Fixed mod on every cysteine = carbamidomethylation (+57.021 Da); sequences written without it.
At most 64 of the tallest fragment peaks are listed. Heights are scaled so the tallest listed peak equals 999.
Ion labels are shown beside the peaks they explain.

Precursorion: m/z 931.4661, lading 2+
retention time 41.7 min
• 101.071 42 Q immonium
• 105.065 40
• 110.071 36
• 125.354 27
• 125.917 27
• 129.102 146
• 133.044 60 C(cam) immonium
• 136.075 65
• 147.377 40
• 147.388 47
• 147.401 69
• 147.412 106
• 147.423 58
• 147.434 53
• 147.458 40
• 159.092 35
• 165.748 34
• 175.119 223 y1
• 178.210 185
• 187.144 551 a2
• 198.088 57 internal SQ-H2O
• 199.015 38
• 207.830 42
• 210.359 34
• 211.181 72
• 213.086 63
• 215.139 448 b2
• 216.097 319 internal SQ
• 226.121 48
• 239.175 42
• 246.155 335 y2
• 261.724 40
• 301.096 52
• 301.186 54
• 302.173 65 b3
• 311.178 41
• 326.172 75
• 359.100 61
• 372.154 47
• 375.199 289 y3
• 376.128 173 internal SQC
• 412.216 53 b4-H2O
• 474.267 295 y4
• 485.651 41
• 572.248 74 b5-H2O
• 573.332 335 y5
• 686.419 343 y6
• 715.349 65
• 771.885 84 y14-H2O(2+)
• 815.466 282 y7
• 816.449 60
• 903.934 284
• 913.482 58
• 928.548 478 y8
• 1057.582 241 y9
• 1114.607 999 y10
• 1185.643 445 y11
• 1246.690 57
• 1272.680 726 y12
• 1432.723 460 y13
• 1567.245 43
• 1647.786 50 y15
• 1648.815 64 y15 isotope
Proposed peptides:
* TLSQCSAGELEIVVEAR - firm, 99%
Precursor mass error: -4.0 ppm | Matched intensity: 76% | Bond coverage: 15 of 16 | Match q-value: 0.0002 | Measured neutral mass: 1860.918 Da

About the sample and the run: Sample details: run type: standard; material: synthetic tryptic peptide pool. Acquisition details: instrument Orbitrap Fusion ETD, fragmentation HCD. The peptides are synthetic standards.